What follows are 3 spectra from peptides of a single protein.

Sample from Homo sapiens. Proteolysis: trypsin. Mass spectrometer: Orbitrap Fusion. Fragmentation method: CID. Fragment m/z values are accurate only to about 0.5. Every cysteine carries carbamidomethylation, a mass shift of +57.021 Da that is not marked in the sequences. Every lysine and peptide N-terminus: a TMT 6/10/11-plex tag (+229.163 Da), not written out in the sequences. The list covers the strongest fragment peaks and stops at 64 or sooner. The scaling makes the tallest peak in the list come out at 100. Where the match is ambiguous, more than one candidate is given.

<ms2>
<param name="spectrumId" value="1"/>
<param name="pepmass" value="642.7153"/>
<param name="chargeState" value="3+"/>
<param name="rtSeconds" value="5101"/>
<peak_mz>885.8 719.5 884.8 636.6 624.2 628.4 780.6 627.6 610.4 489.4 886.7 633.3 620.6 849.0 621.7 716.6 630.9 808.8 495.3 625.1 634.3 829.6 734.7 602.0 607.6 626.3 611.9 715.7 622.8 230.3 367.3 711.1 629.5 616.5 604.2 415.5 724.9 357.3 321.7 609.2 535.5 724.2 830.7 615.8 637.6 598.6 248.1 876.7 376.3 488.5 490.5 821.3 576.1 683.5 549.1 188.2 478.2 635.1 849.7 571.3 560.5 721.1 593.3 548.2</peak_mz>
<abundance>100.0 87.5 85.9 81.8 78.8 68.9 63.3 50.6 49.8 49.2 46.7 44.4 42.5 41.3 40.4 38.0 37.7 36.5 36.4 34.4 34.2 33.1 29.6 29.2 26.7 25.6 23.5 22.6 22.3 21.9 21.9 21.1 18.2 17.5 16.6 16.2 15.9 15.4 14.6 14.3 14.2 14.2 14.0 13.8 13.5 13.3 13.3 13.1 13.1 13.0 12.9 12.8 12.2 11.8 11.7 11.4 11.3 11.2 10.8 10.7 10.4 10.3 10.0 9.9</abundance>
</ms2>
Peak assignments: 248.1 b2++, 321.7 b3++, 367.3 b1, 376.3 y1, 415.5 y5++, 478.2 y10+++ or b2-NH3, 489.4 y2, 490.5 y2 iso1, 495.3 b2, 593.3 y8++, 604.2 y3, 716.6 y10++, 719.5 b10++, 780.6 y11++, 829.6 y5, 830.7 y5 iso1
Best match: HQFVLSRPQDLK [very strong]

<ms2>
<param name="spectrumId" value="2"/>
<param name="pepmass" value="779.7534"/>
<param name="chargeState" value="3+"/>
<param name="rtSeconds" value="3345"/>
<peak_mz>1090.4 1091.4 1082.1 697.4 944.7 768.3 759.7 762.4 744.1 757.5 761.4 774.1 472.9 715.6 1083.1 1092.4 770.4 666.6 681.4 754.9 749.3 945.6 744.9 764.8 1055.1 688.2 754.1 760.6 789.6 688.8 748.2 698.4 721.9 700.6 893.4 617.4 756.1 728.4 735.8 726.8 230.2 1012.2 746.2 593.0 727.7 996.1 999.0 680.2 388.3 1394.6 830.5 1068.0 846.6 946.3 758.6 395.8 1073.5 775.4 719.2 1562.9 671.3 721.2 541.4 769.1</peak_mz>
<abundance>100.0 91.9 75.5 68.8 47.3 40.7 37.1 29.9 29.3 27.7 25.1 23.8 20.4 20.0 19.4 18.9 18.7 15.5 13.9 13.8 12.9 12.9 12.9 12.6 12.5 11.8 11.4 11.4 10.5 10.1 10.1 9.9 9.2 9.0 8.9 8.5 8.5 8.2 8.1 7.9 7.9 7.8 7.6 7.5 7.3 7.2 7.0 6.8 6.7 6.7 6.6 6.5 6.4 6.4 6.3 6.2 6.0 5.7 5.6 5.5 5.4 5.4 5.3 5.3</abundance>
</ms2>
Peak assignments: 388.3 y4++, 472.9 b4++, 617.4 y8++, 666.6 b7++, 688.8 y9-NH3++ or y9-H2O++, 697.4 y9++, 700.6 b2, 721.9 b12+++, 754.9 y10++, 757.5 y4-H2O, 758.6 y4-H2O iso1, 774.1 prec-H2O+++, 775.4 y4, 944.7 b4, 945.6 b4 iso1, 1082.1 b12++, 1562.9 b9
Best match: LKEDCNNTENKER [very strong]

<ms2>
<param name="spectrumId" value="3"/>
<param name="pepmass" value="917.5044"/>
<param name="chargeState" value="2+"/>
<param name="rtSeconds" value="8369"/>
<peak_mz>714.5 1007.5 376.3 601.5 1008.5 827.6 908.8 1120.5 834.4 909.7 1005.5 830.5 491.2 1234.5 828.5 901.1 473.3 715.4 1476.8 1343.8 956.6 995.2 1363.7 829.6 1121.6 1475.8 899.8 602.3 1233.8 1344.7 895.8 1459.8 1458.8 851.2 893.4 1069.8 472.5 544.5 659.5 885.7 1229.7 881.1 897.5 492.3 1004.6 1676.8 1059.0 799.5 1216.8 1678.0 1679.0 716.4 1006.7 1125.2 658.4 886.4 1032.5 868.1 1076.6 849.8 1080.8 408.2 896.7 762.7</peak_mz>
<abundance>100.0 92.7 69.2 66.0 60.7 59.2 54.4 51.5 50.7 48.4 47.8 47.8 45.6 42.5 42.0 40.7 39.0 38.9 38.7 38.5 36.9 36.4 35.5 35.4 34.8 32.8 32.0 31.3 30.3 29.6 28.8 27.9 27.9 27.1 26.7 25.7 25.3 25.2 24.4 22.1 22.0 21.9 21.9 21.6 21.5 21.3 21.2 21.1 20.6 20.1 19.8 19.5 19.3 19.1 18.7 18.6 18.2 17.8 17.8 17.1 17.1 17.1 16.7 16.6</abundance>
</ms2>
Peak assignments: 376.3 y1, 472.5 b2, 491.2 y2, 601.5 b3, 602.3 b3 iso1, 714.5 b4, 715.4 b4 iso1, 799.5 a5, 827.6 b5, 893.4 y5, 908.8 prec-H2O++, 1007.5 y7, 1008.5 y7 iso1, 1120.5 y8, 1121.6 y8 iso1, 1233.8 y9, 1343.8 b10, 1344.7 b10 iso1, 1458.8 b11, 1459.8 b11 iso1, 1475.8 y11
Best match: ELELLGGWTDDK [very strong]

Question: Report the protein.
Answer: SH3 domain-binding protein 4 (SH3BP4, Q9P0V3).

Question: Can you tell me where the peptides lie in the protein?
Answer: ELELLGGWTDDK (138-149), HQFVLSRPQDLK (527-538), LKEDCNNTENKER (805-817).

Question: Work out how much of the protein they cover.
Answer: Coverage = 37/963 residues = 4%.